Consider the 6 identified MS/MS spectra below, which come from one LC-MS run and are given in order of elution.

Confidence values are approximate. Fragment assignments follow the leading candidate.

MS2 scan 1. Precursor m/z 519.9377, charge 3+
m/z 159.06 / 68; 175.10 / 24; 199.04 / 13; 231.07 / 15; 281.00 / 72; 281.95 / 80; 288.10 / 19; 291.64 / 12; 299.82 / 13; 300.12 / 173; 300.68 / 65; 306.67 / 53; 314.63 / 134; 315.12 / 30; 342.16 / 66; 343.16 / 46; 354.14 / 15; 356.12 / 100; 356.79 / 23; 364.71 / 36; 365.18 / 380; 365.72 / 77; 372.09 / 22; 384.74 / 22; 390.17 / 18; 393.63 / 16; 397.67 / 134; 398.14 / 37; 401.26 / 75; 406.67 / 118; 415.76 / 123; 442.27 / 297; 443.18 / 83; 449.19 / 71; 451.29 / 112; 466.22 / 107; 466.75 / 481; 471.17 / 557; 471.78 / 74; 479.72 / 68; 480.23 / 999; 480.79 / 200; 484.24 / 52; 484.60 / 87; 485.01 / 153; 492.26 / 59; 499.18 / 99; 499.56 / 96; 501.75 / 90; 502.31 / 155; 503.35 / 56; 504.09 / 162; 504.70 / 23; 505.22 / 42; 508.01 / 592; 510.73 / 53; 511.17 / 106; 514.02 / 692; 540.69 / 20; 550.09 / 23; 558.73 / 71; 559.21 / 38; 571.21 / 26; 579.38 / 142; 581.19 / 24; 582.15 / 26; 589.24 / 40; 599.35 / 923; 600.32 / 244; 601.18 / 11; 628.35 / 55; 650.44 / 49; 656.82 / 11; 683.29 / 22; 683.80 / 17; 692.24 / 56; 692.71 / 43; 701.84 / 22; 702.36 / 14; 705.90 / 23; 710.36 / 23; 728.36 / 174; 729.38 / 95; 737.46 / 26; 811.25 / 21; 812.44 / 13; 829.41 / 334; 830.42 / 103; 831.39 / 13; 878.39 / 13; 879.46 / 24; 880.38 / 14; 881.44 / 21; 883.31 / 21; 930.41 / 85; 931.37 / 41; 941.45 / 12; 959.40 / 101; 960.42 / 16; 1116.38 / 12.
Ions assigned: {"175.10": "y1", "401.26": "y3", "502.31": "y4", "599.35": "y5", "300.12": "y5²⁺", "728.36": "y6", "364.71": "y6²⁺", "829.41": "y7", "930.41": "y8", "466.22": "y8²⁺", "558.73": "y9²⁺", "442.27": "b1", "628.35": "b2", "314.63": "b2²⁺", "959.40": "b5", "480.23": "b5²⁺", "579.38": "b7²⁺", "484.24": "y4-H2O", "710.36": "y6-H2O", "471.17": "b5-H2O²⁺", "514.02": "precursor-H2O³⁺", "159.06": "W immonium", "443.18": "b1 iso1", "503.35": "y4 iso1", "931.37": "y8 iso1", "960.42": "b5 iso1"}
Interpretation: [+304.2071]-HWTTEPTPER
ID confidence: near certain
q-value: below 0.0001

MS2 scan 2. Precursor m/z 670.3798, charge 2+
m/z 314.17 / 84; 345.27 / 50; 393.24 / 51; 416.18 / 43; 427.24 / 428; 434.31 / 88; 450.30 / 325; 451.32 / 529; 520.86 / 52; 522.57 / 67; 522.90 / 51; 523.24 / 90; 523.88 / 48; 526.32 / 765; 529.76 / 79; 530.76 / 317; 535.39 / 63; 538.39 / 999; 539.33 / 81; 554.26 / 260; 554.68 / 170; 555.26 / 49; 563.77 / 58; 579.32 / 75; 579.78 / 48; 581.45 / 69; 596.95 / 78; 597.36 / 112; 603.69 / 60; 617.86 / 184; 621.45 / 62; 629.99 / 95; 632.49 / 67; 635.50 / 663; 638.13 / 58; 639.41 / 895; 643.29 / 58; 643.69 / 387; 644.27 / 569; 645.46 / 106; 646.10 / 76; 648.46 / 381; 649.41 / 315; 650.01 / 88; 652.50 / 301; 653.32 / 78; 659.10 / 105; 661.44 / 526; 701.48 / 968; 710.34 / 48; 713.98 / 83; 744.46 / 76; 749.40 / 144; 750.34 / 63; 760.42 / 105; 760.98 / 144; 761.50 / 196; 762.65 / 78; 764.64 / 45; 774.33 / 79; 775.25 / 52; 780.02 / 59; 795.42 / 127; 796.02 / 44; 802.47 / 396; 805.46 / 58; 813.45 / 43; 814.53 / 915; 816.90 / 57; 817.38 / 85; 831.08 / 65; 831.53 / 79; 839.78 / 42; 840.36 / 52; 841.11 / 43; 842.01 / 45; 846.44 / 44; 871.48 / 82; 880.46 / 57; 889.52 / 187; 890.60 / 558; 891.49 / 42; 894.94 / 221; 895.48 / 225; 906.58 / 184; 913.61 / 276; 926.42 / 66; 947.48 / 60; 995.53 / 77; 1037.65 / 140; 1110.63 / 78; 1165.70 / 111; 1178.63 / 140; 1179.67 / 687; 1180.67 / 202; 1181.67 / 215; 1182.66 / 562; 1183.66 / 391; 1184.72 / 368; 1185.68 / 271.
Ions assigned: {"450.30": "y3", "579.32": "y4", "805.46": "y6", "906.58": "y7", "434.31": "b1", "535.39": "b2", "648.46": "b3", "761.50": "b4", "890.60": "b5", "1037.65": "b6", "1165.70": "b7", "889.52": "y7-NH3", "661.44": "precursor-H2O²⁺", "762.65": "b4 iso1", "891.49": "b5 iso1"}
Interpretation: [+304.2071]-ETLLEFQR
ID confidence: very likely
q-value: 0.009

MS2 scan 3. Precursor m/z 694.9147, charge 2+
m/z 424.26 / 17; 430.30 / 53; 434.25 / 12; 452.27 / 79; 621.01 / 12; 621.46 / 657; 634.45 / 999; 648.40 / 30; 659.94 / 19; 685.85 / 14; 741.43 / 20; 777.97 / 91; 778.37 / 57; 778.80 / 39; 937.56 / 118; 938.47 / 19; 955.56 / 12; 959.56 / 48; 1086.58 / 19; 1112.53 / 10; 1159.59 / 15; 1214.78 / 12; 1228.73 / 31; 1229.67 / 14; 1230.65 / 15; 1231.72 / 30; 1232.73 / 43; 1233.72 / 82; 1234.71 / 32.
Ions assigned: {"430.30": "y4", "937.56": "y9", "452.27": "b1", "648.40": "b3", "959.56": "b6", "424.26": "a1", "938.47": "y9 iso1"}
Interpretation: [+304.2071]-FPVPVDAALR
ID confidence: very likely
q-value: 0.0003

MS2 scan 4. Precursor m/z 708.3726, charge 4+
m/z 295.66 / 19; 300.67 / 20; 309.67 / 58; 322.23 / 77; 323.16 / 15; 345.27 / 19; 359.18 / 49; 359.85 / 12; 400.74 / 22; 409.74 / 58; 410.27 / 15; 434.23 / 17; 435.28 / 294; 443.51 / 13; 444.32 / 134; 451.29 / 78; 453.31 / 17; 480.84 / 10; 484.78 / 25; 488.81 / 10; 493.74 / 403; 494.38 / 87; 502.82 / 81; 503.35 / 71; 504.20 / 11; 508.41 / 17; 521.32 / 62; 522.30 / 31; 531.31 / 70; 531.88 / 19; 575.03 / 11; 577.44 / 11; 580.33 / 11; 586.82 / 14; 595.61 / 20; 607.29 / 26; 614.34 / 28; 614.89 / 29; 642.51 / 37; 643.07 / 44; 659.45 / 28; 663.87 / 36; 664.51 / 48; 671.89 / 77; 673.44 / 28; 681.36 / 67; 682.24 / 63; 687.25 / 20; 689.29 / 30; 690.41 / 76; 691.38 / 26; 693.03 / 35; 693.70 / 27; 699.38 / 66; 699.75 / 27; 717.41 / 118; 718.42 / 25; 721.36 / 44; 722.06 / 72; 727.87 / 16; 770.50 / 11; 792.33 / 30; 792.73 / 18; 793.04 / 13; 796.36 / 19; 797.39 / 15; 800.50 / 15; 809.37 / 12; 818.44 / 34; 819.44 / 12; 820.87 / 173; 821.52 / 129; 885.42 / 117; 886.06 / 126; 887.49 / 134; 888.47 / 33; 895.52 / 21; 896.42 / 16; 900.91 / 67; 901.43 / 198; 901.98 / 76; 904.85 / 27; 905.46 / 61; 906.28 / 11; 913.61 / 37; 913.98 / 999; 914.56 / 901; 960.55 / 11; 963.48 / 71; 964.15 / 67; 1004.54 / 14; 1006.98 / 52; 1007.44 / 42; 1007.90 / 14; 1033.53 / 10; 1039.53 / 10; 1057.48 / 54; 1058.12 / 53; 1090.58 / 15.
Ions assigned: {"663.87": "y12²⁺", "820.87": "y15²⁺", "885.42": "y16²⁺", "913.98": "y17²⁺", "963.48": "y18²⁺", "1006.98": "y19²⁺", "1057.48": "y20²⁺", "717.41": "b4", "818.44": "b5", "905.46": "b6", "502.82": "b7²⁺", "887.49": "b6-H2O", "718.42": "b4 iso1", "819.44": "b5 iso1", "888.47": "b6-H2O iso1", "906.28": "b6 iso1"}
Interpretation: [+304.2071]-ESPVTSVGEGEQLATMASLLHVDR
ID confidence: near certain
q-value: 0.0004

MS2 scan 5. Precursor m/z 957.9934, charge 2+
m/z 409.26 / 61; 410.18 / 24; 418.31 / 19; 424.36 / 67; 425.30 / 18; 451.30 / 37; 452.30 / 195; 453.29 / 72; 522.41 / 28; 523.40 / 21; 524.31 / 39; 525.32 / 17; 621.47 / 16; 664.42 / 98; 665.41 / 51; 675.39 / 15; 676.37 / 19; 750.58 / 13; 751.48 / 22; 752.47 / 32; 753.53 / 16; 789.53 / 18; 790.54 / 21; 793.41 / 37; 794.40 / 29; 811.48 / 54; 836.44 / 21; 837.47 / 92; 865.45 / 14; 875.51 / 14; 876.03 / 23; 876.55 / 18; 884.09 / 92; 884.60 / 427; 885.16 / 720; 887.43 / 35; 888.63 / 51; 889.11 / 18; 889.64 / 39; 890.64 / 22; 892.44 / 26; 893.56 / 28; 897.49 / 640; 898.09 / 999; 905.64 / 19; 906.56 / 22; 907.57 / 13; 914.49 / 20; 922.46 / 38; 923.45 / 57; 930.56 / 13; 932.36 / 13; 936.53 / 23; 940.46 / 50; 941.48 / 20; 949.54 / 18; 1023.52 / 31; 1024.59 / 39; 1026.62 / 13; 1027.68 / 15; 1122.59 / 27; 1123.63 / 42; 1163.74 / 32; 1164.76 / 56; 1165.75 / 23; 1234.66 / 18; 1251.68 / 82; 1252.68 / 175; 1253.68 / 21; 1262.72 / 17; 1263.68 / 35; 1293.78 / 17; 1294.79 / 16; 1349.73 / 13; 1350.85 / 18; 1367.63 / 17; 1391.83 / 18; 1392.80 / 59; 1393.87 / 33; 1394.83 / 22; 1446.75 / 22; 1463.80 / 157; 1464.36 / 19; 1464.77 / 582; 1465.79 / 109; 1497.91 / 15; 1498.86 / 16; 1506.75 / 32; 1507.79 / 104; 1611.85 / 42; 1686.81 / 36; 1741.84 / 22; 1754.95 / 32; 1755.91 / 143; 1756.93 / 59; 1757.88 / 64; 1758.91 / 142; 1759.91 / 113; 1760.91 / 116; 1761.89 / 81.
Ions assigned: {"409.26": "y3", "524.31": "y4", "752.47": "y6", "922.46": "y8", "1023.52": "y9", "1122.59": "y10", "1251.68": "y11", "1463.80": "y13", "452.30": "b1", "664.42": "b3", "793.41": "b4", "892.44": "b5", "1163.74": "b8", "1262.72": "b9", "1391.83": "b10", "1506.75": "b11", "1446.75": "y13-NH3", "424.36": "a1", "410.18": "y3 iso1", "453.29": "b1 iso1", "525.32": "y4 iso1", "665.41": "b3 iso1", "753.53": "y6 iso1"}
Interpretation: [+304.2071]-FPDEVTGLVEDFSR
ID confidence: very likely
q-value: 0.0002

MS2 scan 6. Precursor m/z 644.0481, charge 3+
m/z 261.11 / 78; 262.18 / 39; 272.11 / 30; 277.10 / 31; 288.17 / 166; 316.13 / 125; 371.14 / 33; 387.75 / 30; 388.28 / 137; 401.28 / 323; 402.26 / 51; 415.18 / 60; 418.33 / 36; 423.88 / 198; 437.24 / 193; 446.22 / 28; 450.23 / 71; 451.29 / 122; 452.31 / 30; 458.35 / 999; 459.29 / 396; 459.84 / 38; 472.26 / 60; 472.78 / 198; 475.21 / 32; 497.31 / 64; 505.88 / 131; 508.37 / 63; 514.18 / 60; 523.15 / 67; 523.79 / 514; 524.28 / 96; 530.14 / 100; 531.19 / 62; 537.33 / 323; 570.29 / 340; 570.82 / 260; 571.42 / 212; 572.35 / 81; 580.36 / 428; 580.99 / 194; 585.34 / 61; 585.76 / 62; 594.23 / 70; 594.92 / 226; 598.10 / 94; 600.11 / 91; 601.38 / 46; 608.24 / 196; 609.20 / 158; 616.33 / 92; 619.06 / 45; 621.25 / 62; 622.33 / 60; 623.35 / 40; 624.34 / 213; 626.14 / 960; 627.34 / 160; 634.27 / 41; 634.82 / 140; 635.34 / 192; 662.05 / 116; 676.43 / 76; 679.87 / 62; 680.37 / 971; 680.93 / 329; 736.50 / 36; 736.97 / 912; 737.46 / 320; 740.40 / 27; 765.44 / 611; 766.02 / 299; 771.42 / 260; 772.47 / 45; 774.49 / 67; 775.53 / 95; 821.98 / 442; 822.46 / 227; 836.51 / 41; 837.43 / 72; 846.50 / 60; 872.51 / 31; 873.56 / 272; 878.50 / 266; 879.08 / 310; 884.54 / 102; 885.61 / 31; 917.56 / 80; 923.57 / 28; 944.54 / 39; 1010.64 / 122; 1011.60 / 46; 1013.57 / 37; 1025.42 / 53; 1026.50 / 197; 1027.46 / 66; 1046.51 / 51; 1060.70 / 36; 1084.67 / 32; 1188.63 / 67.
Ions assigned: {"288.17": "y2", "401.28": "y3", "458.35": "y4", "771.42": "y7", "884.54": "y8", "1013.57": "y9", "1084.67": "y10", "676.43": "b5", "775.53": "b6", "846.50": "b7", "917.56": "b8", "1046.51": "b9", "523.79": "b9²⁺", "580.36": "b10²⁺", "680.37": "b12²⁺", "736.97": "b13²⁺", "765.44": "b14²⁺", "821.98": "b15²⁺", "878.50": "b16²⁺", "624.34": "y6-H2O", "402.26": "y3 iso1", "772.47": "y7 iso1", "885.61": "y8 iso1"}
Interpretation: [+304.2071]-ATAGAVAAELEALGLIR
ID confidence: near certain
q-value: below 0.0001

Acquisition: Source species: Streptomyces formicae. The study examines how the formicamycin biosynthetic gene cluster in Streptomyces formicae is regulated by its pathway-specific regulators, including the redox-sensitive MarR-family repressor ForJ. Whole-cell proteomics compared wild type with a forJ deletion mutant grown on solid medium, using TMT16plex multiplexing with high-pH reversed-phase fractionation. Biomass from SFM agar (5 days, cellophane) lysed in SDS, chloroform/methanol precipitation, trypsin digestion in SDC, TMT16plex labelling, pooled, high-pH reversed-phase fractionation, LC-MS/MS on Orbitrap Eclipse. The sample: material: whole-cell biomass; medium: SFM agar; time: 5 days growth. The proteins had been digested by trypsin. Recorded with CID fragmentation (instrument: Orbitrap Eclipse). MS2 resolution: low (0.5 m/z tolerance).